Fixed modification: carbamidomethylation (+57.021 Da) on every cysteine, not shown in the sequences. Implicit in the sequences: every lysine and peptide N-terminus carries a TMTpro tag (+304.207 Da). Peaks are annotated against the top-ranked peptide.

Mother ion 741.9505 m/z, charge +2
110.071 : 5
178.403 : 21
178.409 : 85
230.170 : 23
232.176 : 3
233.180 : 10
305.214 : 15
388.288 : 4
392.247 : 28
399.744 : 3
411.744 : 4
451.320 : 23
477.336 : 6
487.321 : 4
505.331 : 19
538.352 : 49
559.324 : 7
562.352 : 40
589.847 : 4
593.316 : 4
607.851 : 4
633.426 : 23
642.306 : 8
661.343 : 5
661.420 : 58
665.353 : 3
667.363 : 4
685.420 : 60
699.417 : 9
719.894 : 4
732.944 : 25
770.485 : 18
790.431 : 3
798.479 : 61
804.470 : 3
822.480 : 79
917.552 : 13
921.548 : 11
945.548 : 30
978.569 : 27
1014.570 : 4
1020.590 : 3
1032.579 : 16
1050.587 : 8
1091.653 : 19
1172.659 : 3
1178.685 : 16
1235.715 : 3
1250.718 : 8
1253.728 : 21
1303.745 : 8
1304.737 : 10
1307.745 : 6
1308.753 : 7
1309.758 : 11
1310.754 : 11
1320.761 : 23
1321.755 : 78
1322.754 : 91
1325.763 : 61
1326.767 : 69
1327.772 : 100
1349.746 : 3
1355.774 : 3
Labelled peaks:
110.071	imm. H
305.214	cleaved tag
392.247	b1
399.744	b5(2+)
411.744	y4(2+)
451.320	y1
477.336	a2
487.321	b2-18
505.331	b2
538.352	y2
562.352	b3
633.426	a4
661.420	b4
685.420	y3
732.944	precursor-18(2+)
770.485	a5
798.479	b5
804.470	y4-18
822.480	y4
917.552	a6
921.548	y5
945.548	b6
978.569	y6
1014.570	b7-18
1032.579	b7
1091.653	y7
Putative peptide: SLGVHFSK (99%)
Modified residues: only the fixed ones
Chemical formula: C56[13C]14H113N13[15N]4O17
Calculated monoisotopic mass: 1481.8851 Da
Mass error: +0.9 ppm
Share of listed intensity explained: 46%
Backbone bonds with an ion: 7 of 7
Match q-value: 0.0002
Measured neutral mass: 1481.886 Da
Order not shown by the fragments: none

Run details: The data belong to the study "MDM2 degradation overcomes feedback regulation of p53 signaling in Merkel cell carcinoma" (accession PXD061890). This one is from Homo sapiens. Digestion: trypsin. Spectra were recorded on Orbitrap Fusion Lumos using HCD fragmentation.